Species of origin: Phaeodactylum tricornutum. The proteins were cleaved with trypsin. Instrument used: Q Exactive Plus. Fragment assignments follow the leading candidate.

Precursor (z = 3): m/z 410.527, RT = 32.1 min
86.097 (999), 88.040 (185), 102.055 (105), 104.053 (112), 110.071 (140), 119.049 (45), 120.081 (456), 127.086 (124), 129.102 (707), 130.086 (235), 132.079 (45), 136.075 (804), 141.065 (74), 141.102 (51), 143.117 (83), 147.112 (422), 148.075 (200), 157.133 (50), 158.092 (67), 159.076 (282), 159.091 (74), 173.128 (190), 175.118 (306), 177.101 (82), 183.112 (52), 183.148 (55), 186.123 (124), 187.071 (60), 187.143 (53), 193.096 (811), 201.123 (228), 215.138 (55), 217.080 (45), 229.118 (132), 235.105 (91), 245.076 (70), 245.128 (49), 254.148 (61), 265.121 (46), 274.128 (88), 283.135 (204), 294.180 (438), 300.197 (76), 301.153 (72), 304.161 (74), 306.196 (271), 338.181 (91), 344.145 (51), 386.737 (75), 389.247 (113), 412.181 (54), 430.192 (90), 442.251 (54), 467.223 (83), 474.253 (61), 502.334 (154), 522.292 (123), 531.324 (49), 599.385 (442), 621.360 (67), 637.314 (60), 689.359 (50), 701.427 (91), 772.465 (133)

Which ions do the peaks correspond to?
m/z 147.112: y1
m/z 294.180: y2
m/z 522.292: y4
m/z 637.314: y5
m/z 186.123: b2
m/z 301.153: b3
m/z 430.192: b4
m/z 129.102: y1-H2O
m/z 130.086: y1-NH3
m/z 412.181: b4-H2O
m/z 344.145: internal-DLD
m/z 86.097: imm. L/I
m/z 88.040: imm. D
m/z 102.055: imm. E
m/z 120.081: imm. F
m/z 136.075: imm. Y

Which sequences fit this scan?
GKDEYDLDFK
Probability: 99%

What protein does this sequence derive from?
phosphopyruvate hydratase (PHATRDRAFT_56468, B7GEF2), residues 300 to 309.

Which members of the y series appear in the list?
y1, y2, y4 and y5.

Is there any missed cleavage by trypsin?
1 skipped, after K2.

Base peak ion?
What appears at m/z 86.097 is imm. L/I, namely the immonium ion of leucine or isoleucine.